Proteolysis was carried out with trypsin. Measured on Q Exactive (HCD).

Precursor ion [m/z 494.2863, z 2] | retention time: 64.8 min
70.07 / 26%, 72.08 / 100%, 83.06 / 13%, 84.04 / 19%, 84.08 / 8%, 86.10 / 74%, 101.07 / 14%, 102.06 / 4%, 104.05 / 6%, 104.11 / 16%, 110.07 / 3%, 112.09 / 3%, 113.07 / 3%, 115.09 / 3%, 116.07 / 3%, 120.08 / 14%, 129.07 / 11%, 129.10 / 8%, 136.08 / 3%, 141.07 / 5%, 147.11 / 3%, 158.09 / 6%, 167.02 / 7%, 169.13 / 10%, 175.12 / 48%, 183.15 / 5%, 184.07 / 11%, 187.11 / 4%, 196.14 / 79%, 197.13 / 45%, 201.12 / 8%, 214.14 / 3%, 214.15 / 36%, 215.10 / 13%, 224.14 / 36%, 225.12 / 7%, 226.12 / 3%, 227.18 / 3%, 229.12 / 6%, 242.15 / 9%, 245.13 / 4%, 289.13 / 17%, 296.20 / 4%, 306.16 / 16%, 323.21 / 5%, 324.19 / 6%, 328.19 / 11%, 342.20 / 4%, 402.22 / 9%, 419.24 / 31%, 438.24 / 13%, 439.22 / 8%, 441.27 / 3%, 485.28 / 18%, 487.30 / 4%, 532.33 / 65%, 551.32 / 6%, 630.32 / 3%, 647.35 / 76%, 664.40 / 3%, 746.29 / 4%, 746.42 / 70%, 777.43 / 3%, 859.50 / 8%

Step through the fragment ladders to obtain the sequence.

Given a precursor m/z of 494.2863 and a charge of 2+, the neutral mass equals 986.558 Da.

The y series is read from the C-terminus and starts from water plus a proton (19.018):
y1 175.12: +156.10 = R
y2 306.16: +131.04 = M
y3 419.24: +113.08 = L/I
y4 532.33: +113.09 = L/I
y5 647.35: +115.02 = D
y6 746.42: +99.07 = V
y7 859.50: +113.08 = L/I
Remaining mass between the last y ion and MH+: 128.07 = Q

So the match is QLVDILMR, and its mass works out to 986.558 Da. Note that the steps do not separate L from I.

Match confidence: almost certain, 99%
Interpreted peaks: immonium V = 72.08, y5+ = 647.35, immonium L/I = 86.10, y6+ = 746.42, y4+ = 532.33, y1+ = 175.12, a2+ = 214.15, b2-H2O+ = 224.14, y3+ = 419.24, immonium Q-NH3 = 84.04, precursor-H2O++ = 485.28, y2-NH3+ = 289.13, y2+ = 306.16, a1+ = 101.07, int VD = 215.10, b4-H2O+ = 438.24, int LVD = 328.19, y3-NH3+ = 402.22, b2+ = 242.15, y7+ = 859.50, b4-NH3+ = 439.22, int DI-CO = 201.12, b2-NH3+ = 225.12, y1-NH3+ = 158.09, b3-NH3+ = 324.19, immonium M = 104.05, int DI = 229.12, b5-H2O+ = 551.32, b3-H2O+ = 323.21, int DIL = 342.20, int LM = 245.13, int VD-CO = 187.11, int IL = 227.18, int LVDI = 441.27, y5-NH3+ = 630.32, immonium R-NH3 = 112.09, b6-H2O+ = 664.40